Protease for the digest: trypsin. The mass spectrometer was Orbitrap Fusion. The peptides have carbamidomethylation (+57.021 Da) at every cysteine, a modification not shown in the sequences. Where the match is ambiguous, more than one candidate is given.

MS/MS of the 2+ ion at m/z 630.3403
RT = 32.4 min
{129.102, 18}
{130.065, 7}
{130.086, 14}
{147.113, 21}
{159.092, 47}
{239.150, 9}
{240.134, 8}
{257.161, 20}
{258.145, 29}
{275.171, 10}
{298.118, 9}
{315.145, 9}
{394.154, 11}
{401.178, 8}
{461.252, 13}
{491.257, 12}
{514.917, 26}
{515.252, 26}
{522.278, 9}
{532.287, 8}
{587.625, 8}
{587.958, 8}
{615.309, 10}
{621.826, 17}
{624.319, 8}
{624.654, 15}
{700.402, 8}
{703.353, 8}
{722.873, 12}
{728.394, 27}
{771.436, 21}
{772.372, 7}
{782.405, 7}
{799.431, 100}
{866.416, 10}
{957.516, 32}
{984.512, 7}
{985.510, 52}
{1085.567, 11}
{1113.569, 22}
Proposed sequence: RDEITLAWQK
Reliability: near certain, 99%
Mods: none
Precursor mass error: -0.7 ppm
Explained intensity: 72%
Backbone bonds with an ion: 6 of 9
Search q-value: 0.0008
Residues the ladder does not order: R1-E3, I4-T5
Explained peaks:
{129.102, 18} <y1-18>
{130.065, 7} <unassigned>
{130.086, 14} <y1-17>
{147.113, 21} <y1>
{159.092, 47} <imm(W)>
{239.150, 9} <unassigned>
{240.134, 8} <unassigned>
{257.161, 20} <y2-18>
{258.145, 29} <y2-17>
{275.171, 10} <y2>
{298.118, 9} <unassigned>
{315.145, 9} <int WQ>
{394.154, 11} <unassigned>
{401.178, 8} <b3>
{461.252, 13} <y3>
{491.257, 12} <unassigned>
{514.917, 26} <unassigned>
{515.252, 26} <unassigned>
{522.278, 9} <unassigned>
{532.287, 8} <y4>
{587.625, 8} <unassigned>
{587.958, 8} <unassigned>
{615.309, 10} <b5>
{621.826, 17} <parent-17^2>
{624.319, 8} <unassigned>
{624.654, 15} <unassigned>
{700.402, 8} <a6>
{703.353, 8} <unassigned>
{722.873, 12} <unassigned>
{728.394, 27} <b6>
{771.436, 21} <a7>
{772.372, 7} <unassigned>
{782.405, 7} <b7-17>
{799.431, 100} <b7>
{866.416, 10} <unassigned>
{957.516, 32} <a8>
{984.512, 7} <unassigned>
{985.510, 52} <b8>
{1085.567, 11} <y9-18>
{1113.569, 22} <b9>